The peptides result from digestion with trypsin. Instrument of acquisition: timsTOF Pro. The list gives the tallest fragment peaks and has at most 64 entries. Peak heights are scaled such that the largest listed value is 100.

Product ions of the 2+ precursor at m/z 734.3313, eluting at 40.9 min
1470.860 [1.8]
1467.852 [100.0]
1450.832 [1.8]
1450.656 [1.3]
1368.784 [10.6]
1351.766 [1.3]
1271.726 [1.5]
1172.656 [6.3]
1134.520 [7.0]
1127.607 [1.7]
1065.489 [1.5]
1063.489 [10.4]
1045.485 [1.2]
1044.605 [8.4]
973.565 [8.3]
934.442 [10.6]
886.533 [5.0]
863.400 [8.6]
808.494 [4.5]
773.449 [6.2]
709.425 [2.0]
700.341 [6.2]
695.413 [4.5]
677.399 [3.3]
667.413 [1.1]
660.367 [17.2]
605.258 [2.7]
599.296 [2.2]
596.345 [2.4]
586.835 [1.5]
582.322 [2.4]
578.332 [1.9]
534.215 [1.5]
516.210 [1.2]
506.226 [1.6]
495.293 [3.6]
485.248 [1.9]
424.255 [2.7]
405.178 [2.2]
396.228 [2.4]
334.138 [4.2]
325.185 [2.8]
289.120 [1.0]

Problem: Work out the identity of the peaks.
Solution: {"485.248": "y(3)", "599.296": "y(4)", "700.341": "y(5)", "863.400": "y(6)", "934.442": "y(7)", "1063.489": "y(8)", "1134.520": "y(9)", "334.138": "b(3)", "405.178": "b(4)", "534.215": "b(5)", "605.258": "b(6)", "1045.485": "y(8)-H2O", "516.210": "b(5)-H2O", "506.226": "a(5)"}

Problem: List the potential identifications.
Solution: DAFAEAYTNFYR
Confidence in the match: 99%
Alternative assignments: none found
Probably mixed in: VPVQASLIPSISTR [z=2] - b(4) 424.255, b(5) 495.293, b(6) 582.322, y(6) 660.367, b(7) 695.413, y(7) 773.449, b(8) 808.494, y(8) 886.533, y(9) 973.565, y(10) 1044.605, y(11) 1172.656, y(12) 1271.726, y(13) 1368.784